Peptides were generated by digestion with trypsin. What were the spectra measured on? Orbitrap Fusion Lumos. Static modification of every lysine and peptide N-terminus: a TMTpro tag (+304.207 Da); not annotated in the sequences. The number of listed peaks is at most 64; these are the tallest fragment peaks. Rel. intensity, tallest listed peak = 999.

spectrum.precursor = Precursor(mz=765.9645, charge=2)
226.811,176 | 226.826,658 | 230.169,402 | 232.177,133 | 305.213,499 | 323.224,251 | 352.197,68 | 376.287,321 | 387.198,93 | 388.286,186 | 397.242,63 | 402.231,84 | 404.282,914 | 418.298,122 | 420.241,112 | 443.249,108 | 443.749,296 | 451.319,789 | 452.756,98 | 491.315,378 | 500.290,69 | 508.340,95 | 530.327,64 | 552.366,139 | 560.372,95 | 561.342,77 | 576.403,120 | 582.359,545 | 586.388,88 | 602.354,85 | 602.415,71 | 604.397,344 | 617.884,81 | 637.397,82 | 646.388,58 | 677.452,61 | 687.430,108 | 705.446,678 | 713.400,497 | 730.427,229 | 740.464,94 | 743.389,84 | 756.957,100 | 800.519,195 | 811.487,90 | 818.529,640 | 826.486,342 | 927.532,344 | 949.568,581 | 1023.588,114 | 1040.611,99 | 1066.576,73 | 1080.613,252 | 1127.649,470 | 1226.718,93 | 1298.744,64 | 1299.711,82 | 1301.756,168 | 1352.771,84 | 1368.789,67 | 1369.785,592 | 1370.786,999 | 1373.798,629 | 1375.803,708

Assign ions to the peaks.
451.319 = y1 +K, 582.359 = y2 +M, 713.400 = y3 +M, 826.486 = y4 +L, 927.532 = y5 +T, 1040.611 = y6 +L, 1127.649 = y7 +S, 404.282 = b1 +V, 491.315 = b2 +S, 604.397 = b3 +L, 705.446 = b4 +T, 818.529 = b5 +L, 949.568 = b6 +M, 1080.613 = b7 +M, 1023.588 = y6-NH3, 586.388 = b3-H2O, 687.430 = b4-H2O, 800.519 = b5-H2O, 376.287 = a1, 576.403 = a3, 677.452 = a4, 756.957 = precursor-H2O++, 305.213 = cleaved tag

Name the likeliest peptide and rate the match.
VSLTLMMK
Confidence: 99%
Also possible: nothing close

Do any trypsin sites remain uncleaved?
Count: 0.

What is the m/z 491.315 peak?
mz=491.315; ion=b2; description=the first 2 residues (VS), charge 1+